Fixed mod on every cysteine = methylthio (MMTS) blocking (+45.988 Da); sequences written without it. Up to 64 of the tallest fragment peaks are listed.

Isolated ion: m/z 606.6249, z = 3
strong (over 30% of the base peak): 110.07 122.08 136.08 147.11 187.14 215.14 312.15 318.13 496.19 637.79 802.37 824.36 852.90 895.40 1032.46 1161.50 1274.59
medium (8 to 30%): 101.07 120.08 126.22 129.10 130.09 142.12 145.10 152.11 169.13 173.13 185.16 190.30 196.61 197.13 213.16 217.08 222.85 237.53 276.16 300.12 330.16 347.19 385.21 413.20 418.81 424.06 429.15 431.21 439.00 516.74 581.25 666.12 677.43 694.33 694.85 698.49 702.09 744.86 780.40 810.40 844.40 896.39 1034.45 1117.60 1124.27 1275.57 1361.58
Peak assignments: y1 (147.11), y2 (276.16), y3 (347.19), y4 (496.19), y7 (824.36), y8 (895.40), y9 (1032.46), y9²⁺ (516.74), y10 (1161.50), y10²⁺ (581.25), y11 (1274.59), y11²⁺ (637.79), y12²⁺ (694.33), y13²⁺ (744.86), y14²⁺ (802.37), y15²⁺ (852.90), b2 (215.14), b3 (330.16), b4 (431.21), y1-H2O (129.10), y1-NH3 (130.09), b2-H2O (197.13), b3-H2O (312.15), b4-H2O (413.20), a2 (187.14), int TD (217.08), int TDT (318.13), imm Q (101.07), imm H (110.07)
Suggested sequence: ITDTILEHASQICAEK
Probability: 90%
Mods: only the fixed ones | Monoisotopic mass: 1816.8699 Da | Precursor mass error: -9.4 ppm | Share of listed intensity explained: 66% | Bonds covered: 13 of 15 | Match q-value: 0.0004

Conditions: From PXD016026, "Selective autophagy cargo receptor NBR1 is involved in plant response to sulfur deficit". The analysed material came from Arabidopsis thaliana. Experimental condition: treatment: sulfur sufficient. Protease: trypsin. Acquired on LTQ Orbitrap Velos with HCD.